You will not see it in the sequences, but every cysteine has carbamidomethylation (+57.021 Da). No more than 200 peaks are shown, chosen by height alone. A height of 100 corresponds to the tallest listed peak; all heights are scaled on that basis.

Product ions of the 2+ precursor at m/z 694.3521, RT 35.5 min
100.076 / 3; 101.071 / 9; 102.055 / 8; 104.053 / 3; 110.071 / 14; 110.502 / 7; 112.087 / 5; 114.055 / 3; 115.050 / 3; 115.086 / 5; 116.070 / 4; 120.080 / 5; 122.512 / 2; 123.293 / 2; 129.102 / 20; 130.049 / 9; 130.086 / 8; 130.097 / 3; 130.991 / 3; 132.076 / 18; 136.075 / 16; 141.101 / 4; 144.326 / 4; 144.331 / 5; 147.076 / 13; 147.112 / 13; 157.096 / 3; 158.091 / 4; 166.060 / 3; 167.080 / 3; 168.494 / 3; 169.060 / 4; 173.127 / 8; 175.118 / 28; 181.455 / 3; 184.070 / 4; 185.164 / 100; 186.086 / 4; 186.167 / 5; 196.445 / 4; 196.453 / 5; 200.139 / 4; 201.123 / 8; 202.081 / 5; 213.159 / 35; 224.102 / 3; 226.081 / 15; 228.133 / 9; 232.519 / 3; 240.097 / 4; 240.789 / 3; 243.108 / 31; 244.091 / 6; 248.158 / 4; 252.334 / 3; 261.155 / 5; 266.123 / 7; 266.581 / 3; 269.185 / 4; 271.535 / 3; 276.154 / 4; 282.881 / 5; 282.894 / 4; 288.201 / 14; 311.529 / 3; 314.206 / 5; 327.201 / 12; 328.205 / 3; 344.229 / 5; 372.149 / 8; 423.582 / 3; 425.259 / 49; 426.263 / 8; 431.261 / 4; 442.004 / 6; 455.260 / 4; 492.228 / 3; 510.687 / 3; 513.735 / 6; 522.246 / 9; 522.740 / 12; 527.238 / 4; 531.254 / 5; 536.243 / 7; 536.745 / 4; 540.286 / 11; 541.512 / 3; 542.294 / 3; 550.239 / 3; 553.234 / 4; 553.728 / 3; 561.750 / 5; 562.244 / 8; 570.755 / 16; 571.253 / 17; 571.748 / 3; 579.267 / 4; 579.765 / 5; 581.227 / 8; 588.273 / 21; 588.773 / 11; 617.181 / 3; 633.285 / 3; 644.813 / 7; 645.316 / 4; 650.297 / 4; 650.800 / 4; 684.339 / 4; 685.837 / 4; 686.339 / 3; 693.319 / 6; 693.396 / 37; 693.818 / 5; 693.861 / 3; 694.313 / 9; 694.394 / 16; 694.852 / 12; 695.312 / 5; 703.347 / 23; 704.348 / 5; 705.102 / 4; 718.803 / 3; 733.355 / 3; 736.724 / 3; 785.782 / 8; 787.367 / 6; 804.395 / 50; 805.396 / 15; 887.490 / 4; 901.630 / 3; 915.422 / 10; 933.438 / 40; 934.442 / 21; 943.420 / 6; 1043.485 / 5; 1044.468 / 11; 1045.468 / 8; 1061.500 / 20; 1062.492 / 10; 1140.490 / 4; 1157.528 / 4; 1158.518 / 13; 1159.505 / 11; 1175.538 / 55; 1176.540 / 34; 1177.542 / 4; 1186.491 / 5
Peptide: VINQETYDHIR
Chance of being right: 0.99
Modified residues: none
Elemental formula: C60H94N18O20
Theoretical neutral mass: 1386.6892 Da
Cleavages seen: 10 of 10
Measured neutral mass: 1386.690 Da
Order taken from the database: none
Fragment ions: 101.07 = imm Q, 102.06 = imm E, 110.07 = imm H, 112.09 = imm R-NH3, 136.08 = imm Y, 158.09 = y1-NH3, 175.12 = y1, 185.16 = a2, 186.17 = a2 13C, 200.14 = internal-IN-CO, 213.16 = b2, 228.13 = internal-IN, 243.11 = internal-NQ, 288.20 = y2, 327.20 = b3, 328.21 = b3 13C, 372.15 = internal-NQE, 425.26 = y3, 426.26 = y3 13C, 455.26 = b4, 522.25 = y8-H2O^2+, 522.74 = y8-NH3^2+, 531.25 = y8^2+, 540.29 = y4, 579.27 = y9-H2O^2+, 579.77 = y9-NH3^2+, 588.27 = y9^2+, 588.77 = y9^2+ 13C, 644.81 = y10^2+, 645.32 = y10^2+ 13C, 685.84 = parent-NH3^2+, 686.34 = parent-NH3^2+ 13C, 703.35 = y5, 704.35 = y5 13C, 787.37 = y6-NH3, 804.40 = y6, 805.40 = y6 13C, 915.42 = y7-H2O, 933.44 = y7, 934.44 = y7 13C, 1043.49 = y8-H2O, 1044.47 = y8-NH3, 1045.47 = y8-NH3 13C, 1061.50 = y8, 1157.53 = y9-H2O, 1158.52 = y9-NH3, 1175.54 = y9, 1176.54 = y9 13C, 1177.54 = y9 13C2

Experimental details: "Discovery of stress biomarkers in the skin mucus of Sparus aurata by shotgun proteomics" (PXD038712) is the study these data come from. The origin of the sample is Sparus aurata. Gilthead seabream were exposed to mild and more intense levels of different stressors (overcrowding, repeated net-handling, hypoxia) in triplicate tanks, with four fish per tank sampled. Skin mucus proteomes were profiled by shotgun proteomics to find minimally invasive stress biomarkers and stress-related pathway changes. Protein cleavage by trypsin. Analysis was carried out on Q Exactive.